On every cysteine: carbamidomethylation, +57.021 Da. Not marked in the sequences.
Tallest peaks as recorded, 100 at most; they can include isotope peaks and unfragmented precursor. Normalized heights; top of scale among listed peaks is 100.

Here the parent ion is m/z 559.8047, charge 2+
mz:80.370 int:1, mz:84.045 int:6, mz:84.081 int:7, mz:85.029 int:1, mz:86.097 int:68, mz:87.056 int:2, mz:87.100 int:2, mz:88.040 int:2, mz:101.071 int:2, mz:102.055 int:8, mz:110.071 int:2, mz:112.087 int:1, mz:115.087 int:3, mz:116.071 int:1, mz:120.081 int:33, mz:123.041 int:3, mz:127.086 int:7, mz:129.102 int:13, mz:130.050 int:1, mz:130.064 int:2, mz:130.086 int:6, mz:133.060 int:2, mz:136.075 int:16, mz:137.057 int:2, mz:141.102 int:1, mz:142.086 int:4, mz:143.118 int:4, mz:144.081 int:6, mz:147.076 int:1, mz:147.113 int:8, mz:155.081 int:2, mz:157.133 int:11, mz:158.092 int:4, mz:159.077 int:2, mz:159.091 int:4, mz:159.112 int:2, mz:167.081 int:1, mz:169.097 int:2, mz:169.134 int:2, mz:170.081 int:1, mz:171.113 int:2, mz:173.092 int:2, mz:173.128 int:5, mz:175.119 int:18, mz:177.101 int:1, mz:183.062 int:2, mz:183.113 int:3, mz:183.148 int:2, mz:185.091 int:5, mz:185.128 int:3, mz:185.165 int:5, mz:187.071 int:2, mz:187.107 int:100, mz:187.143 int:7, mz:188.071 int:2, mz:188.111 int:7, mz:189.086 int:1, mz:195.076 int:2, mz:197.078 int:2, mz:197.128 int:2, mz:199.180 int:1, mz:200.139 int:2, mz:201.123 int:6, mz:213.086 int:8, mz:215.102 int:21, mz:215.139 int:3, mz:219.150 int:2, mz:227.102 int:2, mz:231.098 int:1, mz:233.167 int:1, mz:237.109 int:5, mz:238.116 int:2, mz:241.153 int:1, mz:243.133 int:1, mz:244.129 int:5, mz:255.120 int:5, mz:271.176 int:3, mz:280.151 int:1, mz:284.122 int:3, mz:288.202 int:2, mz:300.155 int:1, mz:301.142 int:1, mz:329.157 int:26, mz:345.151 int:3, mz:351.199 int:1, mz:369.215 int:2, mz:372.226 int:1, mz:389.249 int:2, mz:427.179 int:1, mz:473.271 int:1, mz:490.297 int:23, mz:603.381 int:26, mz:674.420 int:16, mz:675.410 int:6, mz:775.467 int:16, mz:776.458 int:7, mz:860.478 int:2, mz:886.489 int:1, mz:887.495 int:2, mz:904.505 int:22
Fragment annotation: 175.12 -> y1 +R, 288.20 -> y2 +L, 389.25 -> y3 +T, 490.30 -> y4 +T, 603.38 -> y5 +I, 674.42 -> y6 +A, 775.47 -> y7 +T, 904.51 -> y8 +E, 215.10 -> b2 +DV, 158.09 -> y1-17, 271.18 -> y2-17, 372.23 -> y3-17, 473.27 -> y4-17, 886.49 -> y8-18, 427.18 -> b4-18, 88.04 -> a1, 187.11 -> a2, 155.08 -> int TA-18, 157.13 -> int AI-28, 173.09 -> int TA, 185.13 -> int AI, 187.14 -> int IT-28, 197.13 -> int IT-18, 213.09 -> int ET-18, 215.14 -> int IT, 231.10 -> int ET, 84.05 -> E-18 immonium, 86.10 -> L/I immonium, 102.06 -> E immonium, 112.09 -> R-17 immonium, 87.10 -> L/I immonium M+1, 188.11 -> a2 M+1
Best candidate: DVETAITTLR (very strong)
Chemical formula: C47H83N13O18
Matched intensity: 59%
Bond coverage: 8 of 9
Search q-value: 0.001

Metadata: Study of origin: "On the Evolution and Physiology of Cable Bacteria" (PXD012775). The origin of the sample is Candidatus Electronema. Conditions of this sample: material: freshwater sediment enrichment lysate. The digestion used trypsin. Data acquired on Q Exactive. The software merged each recognised isotope cluster into one peak at charge 1.